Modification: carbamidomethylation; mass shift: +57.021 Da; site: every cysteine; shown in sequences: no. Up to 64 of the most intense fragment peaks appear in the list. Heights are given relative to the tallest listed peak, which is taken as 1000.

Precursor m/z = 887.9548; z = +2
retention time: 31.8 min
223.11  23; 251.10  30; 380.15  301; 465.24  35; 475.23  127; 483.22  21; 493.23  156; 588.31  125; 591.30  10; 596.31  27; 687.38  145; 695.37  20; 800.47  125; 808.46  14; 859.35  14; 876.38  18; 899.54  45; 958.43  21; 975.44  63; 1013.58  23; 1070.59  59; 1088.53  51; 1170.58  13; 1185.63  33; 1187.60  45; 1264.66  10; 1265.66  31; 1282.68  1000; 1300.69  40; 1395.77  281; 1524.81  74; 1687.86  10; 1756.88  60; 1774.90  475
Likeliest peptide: SYELPDGNVIVIGNER - near certain
Modifications: none
Theoretical neutral mass: 1773.8897 Da
Precursor error: +3.0 ppm
Residues whose order the peaks leave open: S1-Y2, G13-R16
Marked peaks: 1282.68 (y_12), 1774.90 (precursor), 380.15 (b_3), 1395.77 (y_13), 493.23 (b_4), 687.38 (y_6), 475.23 (y_4), 588.31 (y_5), 800.47 (y_7), 1524.81 (y_14), 975.44 (b_9), 1070.59 (y_10), 1088.53 (b_10), 1187.60 (b_11), 899.54 (y_8), 1300.69 (b_12), 465.24 (a_4), 1185.63 (y_11), 1265.66 (y_12-NH3), 251.10 (b_2), 596.31 (int(PDGNVI)), 223.11 (a_2), 1013.58 (y_9), 483.22 (int(PDGNV)), 876.38 (b_8), 859.35 (b_8-NH3), 1170.58 (b_11-NH3)

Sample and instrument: Source organism: Phytophthora nicotianae. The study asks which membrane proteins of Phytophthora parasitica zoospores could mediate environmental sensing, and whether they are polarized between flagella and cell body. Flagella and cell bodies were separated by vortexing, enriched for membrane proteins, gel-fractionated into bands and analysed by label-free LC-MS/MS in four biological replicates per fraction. Sample conditions: material: zoospore flagella membrane fraction; time: zoospore stage; medium: V8 liquid medium, then 2% water agar for 7 days, zoospores released in water; extract: membrane-enriched (Mem-PER), SDS-PAGE gel band in-gel tryptic digest. Digest: trypsin. The data come from timsTOF Pro.